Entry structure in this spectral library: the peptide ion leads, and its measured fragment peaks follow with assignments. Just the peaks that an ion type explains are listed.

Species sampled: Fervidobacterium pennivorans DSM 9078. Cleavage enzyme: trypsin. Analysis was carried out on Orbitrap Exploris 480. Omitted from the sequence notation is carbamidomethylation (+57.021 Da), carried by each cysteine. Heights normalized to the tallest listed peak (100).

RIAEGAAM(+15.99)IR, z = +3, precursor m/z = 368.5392
  129.114 | 7 a1
  158.093 | 11 y1-NH3
  175.120 | 41 y1
  221.643 | 16 y4-CH4SO++
  235.642 | 7 b4++
  253.643 | 17 y4++
  270.192 | 18 b2
  271.176 | 6 y2-NH3
  288.202 | 22 y2
  313.234 | 18 a3
  341.230 | 51 b3
  371.242 | 34 y3-CH4SO
  435.241 | 37 y3
  442.278 | 85 a4
  453.249 | 5 b4-NH3
  470.275 | 32 b4
  499.302 | 15 a5
  506.277 | 57 y4
  509.285 | 14 b5-H2O
  513.315 | 11 y5-CH4SO
  527.295 | 100 b5
  570.335 | 43 a6
  577.310 | 10 y5
  580.324 | 8 b6-H2O
  598.326 | 25 b6
  634.337 | 14 y6
  669.366 | 7 b7
Confidence: very strong

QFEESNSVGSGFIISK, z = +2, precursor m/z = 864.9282
  120.081 | 36 Imm-F
  129.103 | 96 y1-H2O
  130.087 | 23 y1-NH3
  147.113 | 59 y1
  202.083 | 6 int SN
  234.145 | 81 y2
  248.140 | 58 a2
  258.123 | 16 b2-H2O
  276.135 | 26 b2
  277.118 | 7 int FE
  318.182 | 7 int GFI
  328.116 | 11 int EES-H2O
  346.125 | 6 int EES
  347.230 | 49 y3
  349.152 | 8 int GSGF
  387.166 | 16 b3-H2O
  388.143 | 59 b3-NH3
  405.172 | 18 b3
  460.313 | 25 y4
  516.207 | 14 b4-H2O
  517.189 | 15 b4-NH3
  534.225 | 7 b4
  604.233 | 9 b5-NH3
  664.405 | 18 y6
  751.434 | 17 y7
  804.323 | 8 b7-H2O
  805.300 | 15 b7-NH3
  808.457 | 100 y8
  903.394 | 7 b8-H2O
  907.529 | 27 y9
  994.566 | 32 y10
  1091.553 | 16 y11-NH3
  1104.455 | 11 b11-H2O
  1108.609 | 25 y11
  1178.608 | 6 y12-NH3
  1195.631 | 35 y12
  1251.531 | 20 b12-H2O
  1307.669 | 6 y13-NH3
  1324.685 | 19 y13
  1364.597 | 15 b13-H2O
  1436.710 | 7 y14-NH3
  1453.729 | 26 y14
Confidence: very strong

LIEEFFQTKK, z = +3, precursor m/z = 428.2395
  120.081 | 100 Imm-F
  129.102 | 28 y1-H2O
  130.086 | 11 y1-NH3
  147.113 | 21 y1
  199.180 | 58 a2
  212.103 | 3 int QT-H2O
  212.140 | 2 int TK-H2O
  215.139 | 15 int IE-CO
  227.175 | 12 b2
  230.115 | 3 int QT
  230.150 | 11 int TK
  231.096 | 14 int EE-CO
  241.082 | 8 int EE-H2O
  243.133 | 11 int IE
  259.092 | 14 int EE
  267.149 | 8 int FF-CO
  275.208 | 8 y2
  276.134 | 4 int FQ
  295.144 | 3 int FF
  326.195 | 3 y5++
  372.175 | 2 int IEE
  376.256 | 14 y3
  377.183 | 2 int FQT
  388.148 | 5 int EEF-H2O
  399.729 | 6 y6++
  406.161 | 3 int EEF
  423.204 | 3 int FFQ
  455.244 | 3 y7-H2O++
  464.252 | 3 y7++
  486.306 | 5 y4-H2O
  487.287 | 10 y4-NH3
  504.313 | 13 y4
  519.766 | 13 y8-H2O++
  528.765 | 4 y8++
  633.371 | 2 y5-H2O
  651.380 | 19 y5
  780.439 | 2 y6-H2O
  798.448 | 20 y6
  909.480 | 3 y7-H2O
  910.463 | 3 y7-NH3
  927.492 | 13 y7
  1056.534 | 8 y8
Confidence: very strong

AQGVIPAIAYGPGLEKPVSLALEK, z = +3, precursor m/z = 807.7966
  129.102 | 95 y1-H2O
  130.087 | 21 y1-NH3
  136.076 | 54 Imm-Y
  147.113 | 41 y1
  183.077 | 35 b2-NH3
  200.103 | 87 b2
  212.103 | 11 int GPG
  257.125 | 73 b3
  258.144 | 15 y2-H2O
  270.181 | 19 int GVI
  282.181 | 49 int IPA
  285.156 | 15 int QGV
  328.198 | 56 a4
  353.219 | 46 int PAIA
  356.192 | 58 b4
  441.280 | 18 a5
  469.279 | 11 b5
  516.283 | 17 int PAIAY
  719.419 | 20 y14++
  800.950 | 26 y15++
  836.463 | 28 y16++
  856.518 | 35 y8
  893.005 | 11 y17++
  977.054 | 100 y19++
  984.597 | 25 y9
  1033.604 | 13 y20++
  1113.652 | 17 y10
  1291.718 | 12 b14-NH3
  1380.807 | 44 y13
  1437.839 | 55 y14
  1600.886 | 35 y15
  1671.923 | 19 y16
Confidence: very strong